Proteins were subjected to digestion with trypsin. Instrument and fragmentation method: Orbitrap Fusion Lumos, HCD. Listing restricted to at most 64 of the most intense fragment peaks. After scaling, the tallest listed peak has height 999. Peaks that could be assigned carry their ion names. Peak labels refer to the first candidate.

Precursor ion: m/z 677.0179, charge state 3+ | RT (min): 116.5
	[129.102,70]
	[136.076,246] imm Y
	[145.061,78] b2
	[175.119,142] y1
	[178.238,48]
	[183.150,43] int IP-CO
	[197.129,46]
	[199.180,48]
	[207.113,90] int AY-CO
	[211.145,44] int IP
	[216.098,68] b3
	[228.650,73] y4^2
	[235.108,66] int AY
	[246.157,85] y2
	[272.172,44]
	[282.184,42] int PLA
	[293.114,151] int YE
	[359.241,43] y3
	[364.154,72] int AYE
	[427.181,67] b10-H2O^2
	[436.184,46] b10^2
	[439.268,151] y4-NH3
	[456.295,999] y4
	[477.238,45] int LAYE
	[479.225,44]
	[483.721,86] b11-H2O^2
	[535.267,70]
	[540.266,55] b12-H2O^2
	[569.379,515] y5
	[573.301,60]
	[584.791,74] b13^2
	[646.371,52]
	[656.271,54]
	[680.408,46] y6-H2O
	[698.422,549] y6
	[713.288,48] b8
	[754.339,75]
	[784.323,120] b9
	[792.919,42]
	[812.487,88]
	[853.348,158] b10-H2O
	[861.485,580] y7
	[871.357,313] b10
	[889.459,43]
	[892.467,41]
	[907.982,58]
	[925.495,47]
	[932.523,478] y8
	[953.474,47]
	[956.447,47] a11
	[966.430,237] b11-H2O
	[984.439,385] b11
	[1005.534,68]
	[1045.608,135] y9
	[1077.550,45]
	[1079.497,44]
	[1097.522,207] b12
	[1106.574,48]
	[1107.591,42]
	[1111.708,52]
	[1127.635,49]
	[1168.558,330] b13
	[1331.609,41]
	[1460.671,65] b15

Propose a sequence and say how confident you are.
SGASEGSHASILAYEIPLAR
Estimated confidence: 99%